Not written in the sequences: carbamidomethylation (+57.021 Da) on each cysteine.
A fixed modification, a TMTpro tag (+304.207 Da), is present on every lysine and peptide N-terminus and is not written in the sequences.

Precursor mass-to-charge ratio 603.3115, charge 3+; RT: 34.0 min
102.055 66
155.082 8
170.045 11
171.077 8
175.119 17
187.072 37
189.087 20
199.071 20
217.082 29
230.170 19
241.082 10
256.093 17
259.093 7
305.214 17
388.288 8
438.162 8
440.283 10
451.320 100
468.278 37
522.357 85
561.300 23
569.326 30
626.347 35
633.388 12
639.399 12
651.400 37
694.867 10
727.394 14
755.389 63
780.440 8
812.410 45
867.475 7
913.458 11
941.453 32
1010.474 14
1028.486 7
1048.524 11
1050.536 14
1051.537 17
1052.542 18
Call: YTGEGESEEAK
Conf.: very strong, 99%
PTMs: only the fixed ones; Chemical formula: C65[13C]14H124N14[15N]4O29; Calculated mass: 1806.9133 Da; Precursor error: -0.3 ppm; Backbone bonds with an ion: 10 of 10
Interpreted peaks: 102.06: Imm-E; 187.07: internal GE; 189.09: internal ES-CO; 199.07: internal ES-H2O; 217.08: internal ES; 241.08: internal EE-H2O; 259.09: internal EE; 305.21: whole tag; 440.28: a1; 451.32: y1; 468.28: b1; 522.36: y2; 569.33: b2; 626.35: b3; 633.39: y3-H2O; 651.40: y3; 727.39: a4; 755.39: b4; 780.44: y4; 812.41: b5; 867.48: y5; 913.46: a6; 941.45: b6; 1010.47: b7-H2O; 1028.49: b7

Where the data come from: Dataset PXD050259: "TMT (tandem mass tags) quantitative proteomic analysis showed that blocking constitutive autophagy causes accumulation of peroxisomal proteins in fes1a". The sample analysed here came from Arabidopsis thaliana. Recorded for this sample: material: seedlings; medium: MS solid medium. Peptides were generated by digestion with trypsin. Spectra were recorded on Q Exactive HF using HCD fragmentation.